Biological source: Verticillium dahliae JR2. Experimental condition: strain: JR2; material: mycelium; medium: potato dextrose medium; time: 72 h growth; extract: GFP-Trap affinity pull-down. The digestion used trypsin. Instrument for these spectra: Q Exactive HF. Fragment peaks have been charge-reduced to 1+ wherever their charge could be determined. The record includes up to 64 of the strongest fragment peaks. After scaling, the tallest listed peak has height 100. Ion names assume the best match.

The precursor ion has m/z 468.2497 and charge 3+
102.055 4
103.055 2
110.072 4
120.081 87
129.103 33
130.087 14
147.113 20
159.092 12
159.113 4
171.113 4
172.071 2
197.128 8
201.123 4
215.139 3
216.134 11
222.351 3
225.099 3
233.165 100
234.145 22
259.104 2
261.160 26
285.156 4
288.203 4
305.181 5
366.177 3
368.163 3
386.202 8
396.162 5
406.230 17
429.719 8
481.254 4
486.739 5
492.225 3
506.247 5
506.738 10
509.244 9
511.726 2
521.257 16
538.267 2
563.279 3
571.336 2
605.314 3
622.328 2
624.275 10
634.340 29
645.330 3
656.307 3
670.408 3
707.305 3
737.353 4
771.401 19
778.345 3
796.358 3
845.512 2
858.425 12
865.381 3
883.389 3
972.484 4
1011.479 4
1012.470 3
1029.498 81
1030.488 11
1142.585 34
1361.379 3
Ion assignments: imm. H at 110.072 | imm. F at 120.081 | y1-H2O at 129.103 | y1-NH3 at 130.087 | y1 at 147.113 | IG internal at 171.113 | GN internal at 172.071 | y2-H2O at 216.134 | SH internal at 225.099 | a2 at 233.165 | y2 at 234.145 | GNS internal at 259.104 | b2 at 261.160 | IGN internal at 285.156 | y3 at 305.181 | HLD internal at 366.177 | y7(2+) at 386.202 | GNSH internal at 396.162 | y4 at 406.230 | y8(2+) at 429.719 | y9(2+) at 486.739 | y10-H2O(2+) at 506.247 | y10-NH3(2+) at 506.738 | y5 at 521.257 | y11-NH3(2+) at 563.279 | y6 at 634.340 | y12(2+) at 645.330 | y7 at 771.401 | y8 at 858.425 | y9 at 972.484 | y10-H2O at 1011.479 | y10-NH3 at 1012.470 | y10 at 1029.498 | y11 at 1142.585
Sequence: IFIGNSHLDTASK - 99%
Modifications: none; Chemical formula: C62H99N17O20; Calculated monoisotopic mass: 1401.7252 Da; Mass error: +1.5 ppm; Intensity explained: 83%; Cleavages seen: 12 of 12; Protein's organism: Verticillium dahliae; Residues the ladder does not order: none